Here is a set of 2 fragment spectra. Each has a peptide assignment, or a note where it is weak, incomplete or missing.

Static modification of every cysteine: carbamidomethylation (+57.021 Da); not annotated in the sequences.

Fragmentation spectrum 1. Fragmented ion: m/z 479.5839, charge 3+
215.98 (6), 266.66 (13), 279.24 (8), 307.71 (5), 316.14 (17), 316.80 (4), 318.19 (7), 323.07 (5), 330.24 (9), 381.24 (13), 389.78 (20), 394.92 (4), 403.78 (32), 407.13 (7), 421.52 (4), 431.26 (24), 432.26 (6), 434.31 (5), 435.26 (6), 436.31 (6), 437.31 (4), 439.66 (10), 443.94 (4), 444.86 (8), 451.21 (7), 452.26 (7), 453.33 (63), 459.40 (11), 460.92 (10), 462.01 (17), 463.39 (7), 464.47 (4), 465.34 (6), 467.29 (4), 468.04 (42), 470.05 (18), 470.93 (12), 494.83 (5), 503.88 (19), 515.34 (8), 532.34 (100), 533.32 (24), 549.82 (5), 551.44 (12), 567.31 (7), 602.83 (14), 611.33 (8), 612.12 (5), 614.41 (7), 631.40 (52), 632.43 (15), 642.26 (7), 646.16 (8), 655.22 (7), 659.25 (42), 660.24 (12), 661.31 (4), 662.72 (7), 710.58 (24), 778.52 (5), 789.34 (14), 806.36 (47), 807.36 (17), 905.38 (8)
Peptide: NTAWVSFDGRKR, 70%; else other, 30%
Measured neutral mass: 1435.730 Da
Ion assignments:
b2 215.98
b6++ 330.24
y6++ 389.78
b7++ 403.78
y3 459.40
y10++ 611.33
y5 631.40
y5 isotope 632.43
b6 659.25
b6 isotope 660.24
y6 778.52
b7 806.36
b7 isotope 807.36

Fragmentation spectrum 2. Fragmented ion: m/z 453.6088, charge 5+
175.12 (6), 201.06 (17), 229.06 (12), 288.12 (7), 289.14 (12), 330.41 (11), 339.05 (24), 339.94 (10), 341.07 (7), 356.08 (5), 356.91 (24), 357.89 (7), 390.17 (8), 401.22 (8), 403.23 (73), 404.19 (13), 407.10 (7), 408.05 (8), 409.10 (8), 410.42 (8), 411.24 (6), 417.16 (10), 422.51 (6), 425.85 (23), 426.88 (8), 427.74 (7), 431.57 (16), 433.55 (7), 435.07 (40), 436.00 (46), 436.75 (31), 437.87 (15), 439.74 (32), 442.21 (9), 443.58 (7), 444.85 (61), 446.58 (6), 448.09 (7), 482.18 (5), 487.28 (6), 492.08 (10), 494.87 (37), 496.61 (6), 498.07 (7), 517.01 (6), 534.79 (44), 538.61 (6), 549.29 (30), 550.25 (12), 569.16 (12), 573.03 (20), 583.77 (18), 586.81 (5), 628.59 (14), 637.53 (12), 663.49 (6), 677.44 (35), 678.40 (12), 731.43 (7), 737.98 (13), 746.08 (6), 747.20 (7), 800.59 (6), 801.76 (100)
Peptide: EAETDNLDHYTNAYAVFYK, 90%
Monoisotopic mass: 2263.0069 Da; Intensity explained: 9%; Bonds covered: 3 of 18; Organism: Homo sapiens; Measured neutral mass: 2263.008 Da; Order not shown by the fragments: E1-A2, E3-D8, H9-A13, Y14-K19
Ion assignments:
b2 201.06
b8++ 444.85
b13++ 737.98

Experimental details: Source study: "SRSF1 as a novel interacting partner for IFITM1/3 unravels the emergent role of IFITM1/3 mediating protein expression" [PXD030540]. Organism of origin: Homo sapiens. The study looks for protein interaction partners of IFITM1 in SiHa cervical cancer cells, to explain how IFITM1/3 support interferon gamma induced synthesis of proteins such as HLA-B. SBP-tagged IFITM1 or empty SBP vector was expressed in SILAC light or heavy labelled cells, and streptavidin pull-downs at 24 h and 48 h after transfection were mixed and analysed by LC-MS/MS. Sample details: strain: SiHa; material: cell lysate streptavidin pull-down eluate; time: 24 h after transfection; extract: streptavidin affinity purification; silac mix: SBP-IFITM1 pull-down vs SBP-empty vector pull-down. Proteolysis was carried out with trypsin. Acquisition details: instrument LTQ Orbitrap Elite, fragmentation CID. Fragments were measured at unit resolution, so match them within 0.5 m/z.